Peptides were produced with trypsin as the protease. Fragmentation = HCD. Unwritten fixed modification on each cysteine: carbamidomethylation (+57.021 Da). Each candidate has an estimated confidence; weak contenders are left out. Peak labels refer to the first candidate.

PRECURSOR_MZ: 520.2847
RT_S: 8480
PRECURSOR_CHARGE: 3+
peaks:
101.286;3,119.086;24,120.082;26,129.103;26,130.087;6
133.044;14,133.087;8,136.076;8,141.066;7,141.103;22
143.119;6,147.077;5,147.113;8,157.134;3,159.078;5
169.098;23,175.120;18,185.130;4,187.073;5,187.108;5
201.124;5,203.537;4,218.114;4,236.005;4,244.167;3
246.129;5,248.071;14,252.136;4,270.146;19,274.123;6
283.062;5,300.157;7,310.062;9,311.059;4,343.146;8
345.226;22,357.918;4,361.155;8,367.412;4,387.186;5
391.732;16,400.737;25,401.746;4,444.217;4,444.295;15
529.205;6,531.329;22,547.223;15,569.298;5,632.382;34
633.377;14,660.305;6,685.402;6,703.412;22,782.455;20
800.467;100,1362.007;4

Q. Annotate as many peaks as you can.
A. 175.120 = y1 +R; 345.226 = y3 +AV; 444.295 = y4 +V; 531.329 = y5 +S; 632.382 = y6 +T; 703.412 = y7 +A; 800.467 = y8 +P; 400.737 = y8++; 187.073 = b2 +AD; 300.157 = b3 +L; 387.186 = b4 +S; 547.223 = b5 +C; 660.305 = b6 +L; 685.402 = y7-H2O; 782.455 = y8-H2O; 391.732 = y8-H2O++; 529.205 = b5-H2O; 159.078 = a2; 141.103 = int(PA-CO); 169.098 = int(PA); 187.108 = int(SV); 201.124 = int(LS); 246.129 = int(CL-CO); 248.071 = int(SC); 252.136 = int(PAT-H2O); 270.146 = int(PAT); 274.123 = int(CL); 343.146 = int(LSC-H2O); 361.155 = int(LSC); 133.044 = imm. C(cam)

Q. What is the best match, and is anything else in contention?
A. ADLSCLVPATSVAVR
ID confidence: 99%

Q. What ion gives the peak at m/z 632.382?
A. m/z 632.382, ion y6, the last 6 residues (TSVAVR), charge 1+.